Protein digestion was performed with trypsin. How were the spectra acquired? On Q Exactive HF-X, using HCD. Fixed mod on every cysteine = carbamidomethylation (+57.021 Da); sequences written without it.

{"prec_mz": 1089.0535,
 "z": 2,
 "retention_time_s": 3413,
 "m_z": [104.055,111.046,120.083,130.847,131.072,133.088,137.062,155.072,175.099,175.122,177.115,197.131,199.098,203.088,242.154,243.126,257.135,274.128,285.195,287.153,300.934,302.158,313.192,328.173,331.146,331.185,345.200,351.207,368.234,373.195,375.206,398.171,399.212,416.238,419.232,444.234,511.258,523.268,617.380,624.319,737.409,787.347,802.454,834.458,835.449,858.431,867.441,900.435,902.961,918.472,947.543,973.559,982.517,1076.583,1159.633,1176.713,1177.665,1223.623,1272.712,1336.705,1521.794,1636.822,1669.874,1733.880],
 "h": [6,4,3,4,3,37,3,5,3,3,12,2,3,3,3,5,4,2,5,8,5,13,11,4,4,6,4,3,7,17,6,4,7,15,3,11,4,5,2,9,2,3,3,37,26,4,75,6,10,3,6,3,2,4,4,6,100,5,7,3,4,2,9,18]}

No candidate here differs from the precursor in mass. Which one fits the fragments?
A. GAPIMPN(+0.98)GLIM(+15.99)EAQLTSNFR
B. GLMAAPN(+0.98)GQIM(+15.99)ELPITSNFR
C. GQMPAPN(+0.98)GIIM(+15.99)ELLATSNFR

Answer: B

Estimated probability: 99%
Marked peaks: 104.055 -> imm. M | 120.083 -> imm. F | 175.122 -> y1 | 302.158 -> b3 | 345.200 -> a4 | 373.195 -> b4 | 398.171 -> internal PN(+0.98)GQ | 416.238 -> a5 | 444.234 -> b5 | 511.258 -> internal PN(+0.98)GQI | 523.268 -> y4 | 624.319 -> y5 | 737.409 -> y6 | 834.458 -> y7 | 858.431 -> y15-H2O^2 | 867.441 -> y15^2 | 902.961 -> y16^2 | 947.543 -> y8 | 1076.583 -> y9 | 1159.633 -> y10-CH4SO | 1223.623 -> y10 | 1272.712 -> y11-CH4SO | 1336.705 -> y11 | 1521.794 -> y13 | 1636.822 -> y14 | 1669.874 -> y15-CH4SO | 1733.880 -> y15